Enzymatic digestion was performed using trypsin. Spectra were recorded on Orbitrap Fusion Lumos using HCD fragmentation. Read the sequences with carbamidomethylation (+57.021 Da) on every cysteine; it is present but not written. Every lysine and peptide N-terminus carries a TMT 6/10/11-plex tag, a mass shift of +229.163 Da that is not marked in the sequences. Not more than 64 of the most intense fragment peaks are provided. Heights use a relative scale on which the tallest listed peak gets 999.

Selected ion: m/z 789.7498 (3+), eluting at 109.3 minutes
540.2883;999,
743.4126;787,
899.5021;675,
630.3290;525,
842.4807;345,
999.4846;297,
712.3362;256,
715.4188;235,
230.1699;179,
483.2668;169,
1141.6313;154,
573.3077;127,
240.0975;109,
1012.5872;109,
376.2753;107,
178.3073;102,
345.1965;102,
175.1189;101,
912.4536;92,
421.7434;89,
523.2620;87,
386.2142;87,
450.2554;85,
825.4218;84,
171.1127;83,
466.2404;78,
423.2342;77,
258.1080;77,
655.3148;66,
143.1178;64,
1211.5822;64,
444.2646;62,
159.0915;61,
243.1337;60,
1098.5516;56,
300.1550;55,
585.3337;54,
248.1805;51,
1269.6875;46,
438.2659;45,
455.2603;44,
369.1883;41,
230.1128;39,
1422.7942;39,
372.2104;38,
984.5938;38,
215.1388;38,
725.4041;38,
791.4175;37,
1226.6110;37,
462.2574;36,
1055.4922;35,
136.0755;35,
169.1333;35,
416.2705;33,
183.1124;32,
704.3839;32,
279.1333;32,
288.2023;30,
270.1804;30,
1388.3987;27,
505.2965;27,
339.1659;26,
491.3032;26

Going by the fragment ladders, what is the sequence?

For the precursor at m/z 789.7498 in charge state 3+, the neutral mass is 2366.228 Da.

y ions: C-terminus first, starting mass water plus a proton (19.018):
y1 175.1189: +156.1011 = R
y? 386.2142: +211.0953 = tentatively N + P, order unknown
y? 483.2668: +97.0526 = P
y? 540.2883: +57.0215 = G
y? 655.3148: +115.0265 = D
y? 712.3362: +57.0214 = G
y? 825.4218: +113.0856 = L/I
y? 912.4536: +87.0318 = S
y? 999.4846: +87.0310 = S
y? 1098.5516: +99.0670 = V
y? 1226.6110: +128.0594 = Q
Step from the final y ion to the whole peptide (MH+): 1140.62 = residues not identified by this step

b fragments, read from the N-terminus, starting with one proton (1.007):
b1 345.1965: +344.1892 = D with the terminal +229.16
b2 444.2646: +99.0681 = V
b3 573.3077: +129.0431 = E
b4 630.3290: +57.0213 = G
b5 743.4126: +113.0836 = L/I
b6 842.4807: +99.0681 = V
b7 899.5021: +57.0214 = G
b8 1012.5872: +113.0851 = L/I
b9 1141.6313: +129.0441 = E
b10 1269.6875: +128.0562 = Q

The steps fix DVEGLVGLEQVSSLGDGP{211.0953}R, where a mass stands for residues that they leave open. Leu and Ile weigh the same, so both are written L.

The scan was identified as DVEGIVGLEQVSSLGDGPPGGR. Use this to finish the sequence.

211.0953: PGG, 211.096 by calculation
Total: 2366.228 Da calculated, 2366.228 Da from the precursor.

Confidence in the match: 99%
Fragment matches:
143.1178 → internal GI-CO
171.1127 → internal GI
175.1189 → y1
215.1388 → internal LE-CO
230.1128 → internal EQ-CO
230.1699 → intact tag
240.0975 → internal EQ-H2O
243.1337 → internal LE
258.1080 → internal EQ
270.1804 → internal GIV
300.1550 → internal EGI
345.1965 → b1
369.1883 → y4-NH3
386.2142 → y4
416.2705 → a2
444.2646 → b2
466.2404 → y5-NH3
483.2668 → y5
523.2620 → y6-NH3
540.2883 → y6
573.3077 → b3
630.3290 → b4
655.3148 → y7
712.3362 → y8
715.4188 → a5
725.4041 → b5-H2O
743.4126 → b5
825.4218 → y9
842.4807 → b6
899.5021 → b7
912.4536 → y10
984.5938 → a8
999.4846 → y11
1012.5872 → b8
1098.5516 → y12
1141.6313 → b9
1226.6110 → y13
1269.6875 → b10